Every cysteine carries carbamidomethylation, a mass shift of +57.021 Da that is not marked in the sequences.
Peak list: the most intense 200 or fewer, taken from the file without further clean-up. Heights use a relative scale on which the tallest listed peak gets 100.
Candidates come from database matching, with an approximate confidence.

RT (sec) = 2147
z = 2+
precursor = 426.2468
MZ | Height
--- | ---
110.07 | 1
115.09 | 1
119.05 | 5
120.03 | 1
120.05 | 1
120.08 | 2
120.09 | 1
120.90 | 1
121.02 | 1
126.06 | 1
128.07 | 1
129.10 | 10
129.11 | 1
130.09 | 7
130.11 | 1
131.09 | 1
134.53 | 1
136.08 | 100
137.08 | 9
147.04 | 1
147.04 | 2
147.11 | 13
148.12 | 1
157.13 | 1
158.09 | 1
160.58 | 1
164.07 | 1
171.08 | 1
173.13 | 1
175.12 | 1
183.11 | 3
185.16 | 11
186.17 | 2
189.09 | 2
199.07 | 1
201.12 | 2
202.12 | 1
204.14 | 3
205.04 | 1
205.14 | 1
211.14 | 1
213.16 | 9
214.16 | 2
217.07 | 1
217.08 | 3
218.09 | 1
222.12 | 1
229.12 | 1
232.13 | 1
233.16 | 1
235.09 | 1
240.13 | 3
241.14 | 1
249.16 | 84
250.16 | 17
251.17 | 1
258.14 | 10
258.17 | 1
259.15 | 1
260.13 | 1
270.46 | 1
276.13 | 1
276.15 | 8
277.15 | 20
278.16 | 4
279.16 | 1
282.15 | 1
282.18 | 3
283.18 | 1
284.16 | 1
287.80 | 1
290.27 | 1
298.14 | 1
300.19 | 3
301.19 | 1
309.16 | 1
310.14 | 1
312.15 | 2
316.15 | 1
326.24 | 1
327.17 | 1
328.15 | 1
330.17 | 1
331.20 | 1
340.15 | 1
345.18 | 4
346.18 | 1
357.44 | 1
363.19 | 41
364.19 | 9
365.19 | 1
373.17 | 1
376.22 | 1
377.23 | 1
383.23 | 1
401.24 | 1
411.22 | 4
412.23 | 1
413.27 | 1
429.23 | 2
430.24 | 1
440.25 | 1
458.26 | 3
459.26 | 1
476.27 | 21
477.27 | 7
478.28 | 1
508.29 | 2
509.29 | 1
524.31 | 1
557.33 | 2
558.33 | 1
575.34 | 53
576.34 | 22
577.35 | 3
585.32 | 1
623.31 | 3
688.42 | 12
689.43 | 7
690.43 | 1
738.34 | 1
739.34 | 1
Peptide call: YLVISEK [99%]
Modified residues: none
Precursor mass error: -1.1 ppm
Intensity explained: 92%
Source protein: Leucine-rich repeat-containing protein 42 (LRRC42, Q9Y546)
Location: 159-165
Precursor neutral mass: 850.479 Da
Order not fixed by the main ion series: none
Explained peaks: y1 (147.11), y2 (276.15), y3 (363.19), y4 (476.27), y5 (575.34), y6 (688.42), b2 (277.15), b3 (376.22), y1-18 (129.10), y1-17 (130.09), y2-18 (258.14), y3-18 (345.18), y4-18 (458.26), y5-18 (557.33), a2 (249.16), int IS-28 (173.13), int IS-18 (183.11), int LV-28 (185.16), int SE-28 (189.09), int SE-18 (199.07), int IS (201.12), int LV (213.16), int SE (217.08), int VIS-18 (282.18), int VIS (300.19), int ISE-18 (312.15), int LVI (326.24), int ISE (330.17), int LVIS (413.27), int VISE (429.23), imm. Y (136.08), y1-18 13C (130.11), y1-17 13C (131.09), imm. Y 13C (137.08), y1 13C (148.12), int LV-28 13C (186.17), int IS 13C (202.12), int LV 13C (214.16), int SE 13C (218.09), a2 13C (250.16), a2 13C2 (251.17), y2-18 13C (259.15), b2 13C (278.16), b2 13C2 (279.16), int VIS-18 13C (283.18), int VIS 13C (301.19), y3-18 13C (346.18), y3 13C (364.19), y3 13C2 (365.19), b3 13C (377.23), int VISE 13C (430.24), y4-18 13C (459.26), y4 13C (477.27), y4 13C2 (478.28), y5-18 13C (558.33), y5 13C (576.34), y5 13C2 (577.35), y6 13C (689.43), y6 13C2 (690.43)

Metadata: Sample from Homo sapiens. Digestion enzyme: trypsin. Fragment ions were generated by HCD.